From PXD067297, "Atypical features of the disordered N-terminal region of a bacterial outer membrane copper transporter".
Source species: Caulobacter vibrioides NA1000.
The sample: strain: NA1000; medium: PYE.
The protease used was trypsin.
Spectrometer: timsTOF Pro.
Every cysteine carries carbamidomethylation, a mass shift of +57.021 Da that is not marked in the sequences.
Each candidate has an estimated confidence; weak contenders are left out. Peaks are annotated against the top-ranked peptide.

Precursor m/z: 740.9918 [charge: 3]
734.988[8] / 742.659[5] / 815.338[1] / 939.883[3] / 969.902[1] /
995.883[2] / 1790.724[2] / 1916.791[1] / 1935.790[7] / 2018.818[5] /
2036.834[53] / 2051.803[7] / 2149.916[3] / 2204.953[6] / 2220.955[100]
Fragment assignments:
precursor: 2220.955
y19: 2036.834
precursor-H2O^3: 734.988
y18: 1935.790
y19-H2O: 2018.818
y20: 2149.916
y17^2: 939.883
b18: 1916.791
Likeliest peptide: ALTGSYATYDAQVSTGYETGK and a calcium ion in place of two protons (+37.947 Da), position not fixed by the fragments
Confidence in the match: less likely, 35%
Observed mass: 2219.954 Da